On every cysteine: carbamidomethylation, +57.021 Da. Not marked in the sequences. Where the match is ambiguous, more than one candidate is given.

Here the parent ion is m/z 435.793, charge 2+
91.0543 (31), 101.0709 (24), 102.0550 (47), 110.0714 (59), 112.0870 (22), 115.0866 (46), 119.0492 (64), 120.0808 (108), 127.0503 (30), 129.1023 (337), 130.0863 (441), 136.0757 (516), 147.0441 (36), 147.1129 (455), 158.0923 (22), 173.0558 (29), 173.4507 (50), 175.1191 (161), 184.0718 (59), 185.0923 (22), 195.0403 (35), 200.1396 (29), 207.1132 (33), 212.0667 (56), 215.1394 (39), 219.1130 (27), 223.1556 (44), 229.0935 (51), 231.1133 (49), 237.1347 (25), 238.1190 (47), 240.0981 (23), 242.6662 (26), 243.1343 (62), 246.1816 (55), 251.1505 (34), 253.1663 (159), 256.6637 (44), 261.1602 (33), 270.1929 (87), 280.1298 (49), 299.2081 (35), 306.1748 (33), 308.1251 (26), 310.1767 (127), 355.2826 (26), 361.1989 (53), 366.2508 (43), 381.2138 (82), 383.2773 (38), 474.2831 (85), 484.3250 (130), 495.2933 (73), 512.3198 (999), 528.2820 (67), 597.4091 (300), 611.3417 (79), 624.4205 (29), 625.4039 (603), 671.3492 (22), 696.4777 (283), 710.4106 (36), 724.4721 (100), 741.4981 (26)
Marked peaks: Imm-E at 102.0550, Imm-R-17 at 112.0870, y1-18 at 129.1023, y1-17 at 130.0863, y1 at 147.1129, int. IE-28 at 215.1394, int. IE at 243.1343, y2 at 246.1816, b2-17 at 253.1663, b4^2+ at 256.6637, b2 at 270.1929, a3 at 355.2826, b3-17 at 366.2508, b3 at 383.2773, a4 at 484.3250, b4-17 at 495.2933, b4 at 512.3198, a5 at 597.4091, b5 at 625.4039, a6 at 696.4777, b6 at 724.4721
Rank 1: LRIELVK
P(correct): 95%
PTMs: none
Theoretical neutral mass: 869.5698 Da
Cleavages seen: 5 of 6
Protein: Large ribosomal subunit protein uL30 (rpmD, Q8RIH4)
Residues: 4-10
Residues whose order the peaks leave open: L1-R2

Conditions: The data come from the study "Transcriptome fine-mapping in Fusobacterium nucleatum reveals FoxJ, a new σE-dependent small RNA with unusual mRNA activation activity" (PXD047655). The sample was sourced from Fusobacterium nucleatum subsp. nucleatum ATCC 23726. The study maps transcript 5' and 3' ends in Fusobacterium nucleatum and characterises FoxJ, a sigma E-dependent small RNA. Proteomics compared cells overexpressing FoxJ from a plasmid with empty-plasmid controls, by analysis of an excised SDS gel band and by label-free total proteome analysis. Conditions of this sample: strain: ATCC 23726; material: cells; genome: NZ_CP028109.1. The proteins had been digested by trypsin. Data were collected with HCD fragmentation on Orbitrap Fusion.